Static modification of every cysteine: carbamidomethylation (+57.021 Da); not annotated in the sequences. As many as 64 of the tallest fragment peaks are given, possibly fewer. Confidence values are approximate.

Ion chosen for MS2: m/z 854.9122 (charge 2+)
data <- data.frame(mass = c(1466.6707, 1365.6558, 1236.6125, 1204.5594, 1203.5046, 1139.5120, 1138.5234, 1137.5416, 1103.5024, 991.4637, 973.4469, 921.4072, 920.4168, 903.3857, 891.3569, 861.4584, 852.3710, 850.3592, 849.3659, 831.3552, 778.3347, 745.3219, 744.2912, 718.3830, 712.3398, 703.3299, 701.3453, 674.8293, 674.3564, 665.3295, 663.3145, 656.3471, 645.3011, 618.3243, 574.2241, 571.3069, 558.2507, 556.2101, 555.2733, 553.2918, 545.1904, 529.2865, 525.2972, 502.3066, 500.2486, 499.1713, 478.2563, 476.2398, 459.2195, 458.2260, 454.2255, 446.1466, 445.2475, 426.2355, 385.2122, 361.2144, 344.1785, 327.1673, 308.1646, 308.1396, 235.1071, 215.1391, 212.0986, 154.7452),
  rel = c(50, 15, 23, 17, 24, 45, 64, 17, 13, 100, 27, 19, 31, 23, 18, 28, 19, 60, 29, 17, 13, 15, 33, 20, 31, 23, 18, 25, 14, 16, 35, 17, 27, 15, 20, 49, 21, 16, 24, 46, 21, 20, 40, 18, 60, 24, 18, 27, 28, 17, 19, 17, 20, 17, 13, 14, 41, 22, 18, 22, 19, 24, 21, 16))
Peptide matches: unassigned
Measured neutral mass: 1707.810 Da

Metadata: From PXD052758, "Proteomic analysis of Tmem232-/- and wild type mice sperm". The sample analysed here came from Mus musculus. Recorded for this sample: material: sperm from caudal epididymis; time: 8 weeks old; multiplexed genotypes: Tmem232 knockout and wild type. Digestion protease: trypsin. MS instrument: timsTOF Pro. Where isotope peaks gave a fragment's charge, it was converted to its singly charged m/z.